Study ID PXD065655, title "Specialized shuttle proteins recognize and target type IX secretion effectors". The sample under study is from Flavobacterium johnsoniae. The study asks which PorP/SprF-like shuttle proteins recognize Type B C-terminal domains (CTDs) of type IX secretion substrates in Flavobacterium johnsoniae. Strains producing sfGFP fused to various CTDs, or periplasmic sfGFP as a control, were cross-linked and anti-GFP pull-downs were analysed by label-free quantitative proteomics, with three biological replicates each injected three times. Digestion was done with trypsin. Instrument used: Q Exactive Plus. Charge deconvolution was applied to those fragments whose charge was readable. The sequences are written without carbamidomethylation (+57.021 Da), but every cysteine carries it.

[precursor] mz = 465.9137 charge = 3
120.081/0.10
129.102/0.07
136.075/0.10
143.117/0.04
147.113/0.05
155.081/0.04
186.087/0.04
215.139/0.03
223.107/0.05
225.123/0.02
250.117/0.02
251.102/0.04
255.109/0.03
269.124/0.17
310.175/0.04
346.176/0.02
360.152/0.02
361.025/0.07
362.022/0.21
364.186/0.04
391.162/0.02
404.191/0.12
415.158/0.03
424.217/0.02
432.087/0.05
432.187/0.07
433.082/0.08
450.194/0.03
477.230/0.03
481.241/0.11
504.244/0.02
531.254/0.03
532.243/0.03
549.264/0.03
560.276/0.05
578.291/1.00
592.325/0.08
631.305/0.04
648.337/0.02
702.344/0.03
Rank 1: LEYKNGLPYNGK
How sure: 90%
Theoretical neutral mass: 1394.7194 Da
Precursor mass error: -0.1 ppm
Intensity explained: 49%
Backbone bonds with an ion: 4 of 11
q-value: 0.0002
Observed mass: 1394.719 Da
Residues whose order the peaks leave open: L1-N5, G6-L7, Y9-G11
Fragment annotation:
- y5, 578.29
- y4, 481.24
- imm(Y), 136.08
- int PYNG, 432.19
- y1-18, 129.10
- y1, 147.11
- b5-17, 631.31
- a2, 215.14
- b5, 648.34
- b2-18, 225.12